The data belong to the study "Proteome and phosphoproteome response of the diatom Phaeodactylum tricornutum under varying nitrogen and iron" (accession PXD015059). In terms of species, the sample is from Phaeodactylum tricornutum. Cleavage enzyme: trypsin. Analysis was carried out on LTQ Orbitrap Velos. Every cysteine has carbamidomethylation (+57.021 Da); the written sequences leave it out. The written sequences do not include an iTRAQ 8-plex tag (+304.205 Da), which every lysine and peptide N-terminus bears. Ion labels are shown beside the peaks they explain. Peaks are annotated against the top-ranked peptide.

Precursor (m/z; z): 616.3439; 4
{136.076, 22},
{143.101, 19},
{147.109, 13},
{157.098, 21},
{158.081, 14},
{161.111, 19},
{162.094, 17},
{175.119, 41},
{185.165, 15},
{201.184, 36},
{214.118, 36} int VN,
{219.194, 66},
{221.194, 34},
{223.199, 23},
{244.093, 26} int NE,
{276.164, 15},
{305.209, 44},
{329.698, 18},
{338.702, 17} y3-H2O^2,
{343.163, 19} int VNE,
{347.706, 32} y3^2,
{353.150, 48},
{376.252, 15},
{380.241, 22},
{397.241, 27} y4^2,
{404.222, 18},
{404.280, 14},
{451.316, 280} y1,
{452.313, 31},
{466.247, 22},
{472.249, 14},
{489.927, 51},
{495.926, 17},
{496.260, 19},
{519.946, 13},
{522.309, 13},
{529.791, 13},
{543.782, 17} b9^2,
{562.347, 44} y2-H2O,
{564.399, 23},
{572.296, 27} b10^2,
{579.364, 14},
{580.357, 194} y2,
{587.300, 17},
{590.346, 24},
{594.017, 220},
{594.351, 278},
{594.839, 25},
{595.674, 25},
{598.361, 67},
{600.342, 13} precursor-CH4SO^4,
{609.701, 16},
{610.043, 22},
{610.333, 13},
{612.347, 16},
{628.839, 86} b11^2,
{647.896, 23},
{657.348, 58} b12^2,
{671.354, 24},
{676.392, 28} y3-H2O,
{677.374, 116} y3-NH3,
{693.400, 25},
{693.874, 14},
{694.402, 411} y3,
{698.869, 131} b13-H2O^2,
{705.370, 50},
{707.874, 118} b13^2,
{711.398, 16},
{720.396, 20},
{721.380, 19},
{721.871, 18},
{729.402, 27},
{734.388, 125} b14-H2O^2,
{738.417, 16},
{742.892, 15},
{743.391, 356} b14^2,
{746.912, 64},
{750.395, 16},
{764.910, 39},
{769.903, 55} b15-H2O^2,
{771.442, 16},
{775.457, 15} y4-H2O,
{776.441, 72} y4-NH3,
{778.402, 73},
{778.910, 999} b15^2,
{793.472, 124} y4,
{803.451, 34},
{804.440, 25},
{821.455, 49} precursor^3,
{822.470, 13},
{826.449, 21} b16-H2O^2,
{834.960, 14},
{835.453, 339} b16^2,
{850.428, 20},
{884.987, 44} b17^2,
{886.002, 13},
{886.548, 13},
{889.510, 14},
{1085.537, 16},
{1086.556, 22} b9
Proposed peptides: {"GLGM[+15.9949]GAAAHGLGTAAIVNEK": "secure"}
Monoisotopic mass: 2461.3573 Da; Precursor mass error: -4.4 ppm; Intensity explained: 65%; Bond coverage: 11 of 19; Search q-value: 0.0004; Organism: Phaeodactylum tricornutum; Stretches of unproven order: G1-H9